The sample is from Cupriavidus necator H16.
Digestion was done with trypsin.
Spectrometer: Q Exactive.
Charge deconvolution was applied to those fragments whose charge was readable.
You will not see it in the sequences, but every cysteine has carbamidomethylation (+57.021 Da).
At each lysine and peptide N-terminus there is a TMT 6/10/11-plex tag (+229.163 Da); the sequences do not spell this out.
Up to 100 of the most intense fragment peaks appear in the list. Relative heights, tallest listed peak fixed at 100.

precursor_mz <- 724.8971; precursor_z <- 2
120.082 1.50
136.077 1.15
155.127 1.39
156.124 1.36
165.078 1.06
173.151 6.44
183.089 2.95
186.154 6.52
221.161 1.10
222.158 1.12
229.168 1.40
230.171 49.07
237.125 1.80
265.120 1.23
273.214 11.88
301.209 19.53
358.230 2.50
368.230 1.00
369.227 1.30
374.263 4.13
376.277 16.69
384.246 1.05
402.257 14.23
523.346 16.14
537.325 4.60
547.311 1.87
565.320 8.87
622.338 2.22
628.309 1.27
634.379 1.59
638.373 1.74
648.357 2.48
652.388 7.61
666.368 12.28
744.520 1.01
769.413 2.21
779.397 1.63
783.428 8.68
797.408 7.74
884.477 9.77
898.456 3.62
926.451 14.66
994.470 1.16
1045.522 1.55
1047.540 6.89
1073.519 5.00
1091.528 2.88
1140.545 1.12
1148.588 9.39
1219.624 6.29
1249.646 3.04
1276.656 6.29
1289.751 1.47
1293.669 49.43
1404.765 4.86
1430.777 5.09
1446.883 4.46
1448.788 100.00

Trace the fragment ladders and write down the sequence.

Charge 2+ and m/z 724.8971 put the neutral mass of the precursor at 1447.780 Da.

y ions: C-terminus first, starting mass water plus a proton (19.018):
y1 376.277: +357.259 = K(+229.16)
y2 523.346: +147.069 = F
y3 652.388: +129.042 = E
y4 783.428: +131.040 = M
y5 884.477: +101.049 = T
y6 1047.540: +163.063 = Y
y7 1148.588: +101.048 = T
Last y -> MH+ (whole peptide): 300.20 = A with the terminal +229.16

Reading the b ions from the N-terminus, with a proton (1.007) as the start:
b1 301.209: +300.202 = A with the terminal +229.16
b2 402.257: +101.048 = T
b3 565.320: +163.063 = Y
b4 666.368: +101.048 = T
b5 797.408: +131.040 = M
b6 926.451: +129.043 = E
b7 1073.519: +147.068 = F
MH+ minus water minus the last b ion: 357.26 = K(+229.16)

Matched to ATYTMEFK, 1447.779 Da calc.

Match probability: 99%
Fragment ions: 120.082 [immonium F]; 136.077 [immonium Y]; 230.171 [intact tag]; 237.125 [TY-CO internal]; 265.120 [TY internal]; 273.214 [a1+]; 301.209 [b1+]; 374.263 [a2+]; 376.277 [y1+]; 384.246 [b2-H2O+]; 402.257 [b2+]; 523.346 [y2+]; 537.325 [a3+]; 547.311 [b3-H2O+]; 565.320 [b3+]; 634.379 [y3-H2O+]; 638.373 [a4+]; 648.357 [b4-H2O+]; 652.388 [y3+]; 666.368 [b4+]; 769.413 [a5+]; 779.397 [b5-H2O+]; 783.428 [y4+]; 797.408 [b5+]; 884.477 [y5+]; 898.456 [a6+]; 926.451 [b6+]; 1045.522 [a7+]; 1047.540 [y6+]; 1073.519 [b7+]; 1148.588 [y7+]; 1448.788 [precursor+]